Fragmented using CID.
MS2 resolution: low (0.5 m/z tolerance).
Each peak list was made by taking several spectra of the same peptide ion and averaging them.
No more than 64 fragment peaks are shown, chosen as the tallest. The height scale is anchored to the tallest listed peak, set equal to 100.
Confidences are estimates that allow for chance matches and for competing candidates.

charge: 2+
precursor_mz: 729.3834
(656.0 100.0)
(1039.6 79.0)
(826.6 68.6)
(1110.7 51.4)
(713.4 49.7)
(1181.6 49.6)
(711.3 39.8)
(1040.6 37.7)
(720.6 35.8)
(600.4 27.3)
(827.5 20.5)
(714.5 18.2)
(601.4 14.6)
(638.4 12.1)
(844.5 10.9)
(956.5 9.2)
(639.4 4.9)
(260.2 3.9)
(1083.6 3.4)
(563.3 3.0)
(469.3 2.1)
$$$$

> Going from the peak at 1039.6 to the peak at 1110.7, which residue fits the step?
Subtraction gives 71.1, which matches the residue mass of alanine (A) (71.0).

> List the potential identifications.
KTANQAVINVAAEE
Confidence in the match: confident
Lower-ranked matches: -

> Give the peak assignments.
- y8, 844.5
- b7, 713.4
- b8, 826.6
- b10, 1039.6
- b11, 1110.7
- b12, 1181.6
- b13 2+, 656.0
- y2-NH3, 260.2
- precursor-H2O 2+, 720.6
- b7 13C, 714.5
- b8 13C, 827.5
- b10 13C, 1040.6

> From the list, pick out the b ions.
b7, b8, b10, b11, b12 and b13.

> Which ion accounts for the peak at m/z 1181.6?
That's b12 at m/z 1181.6, in other words the first 12 residues (KTANQAVINVAA), charge 1+.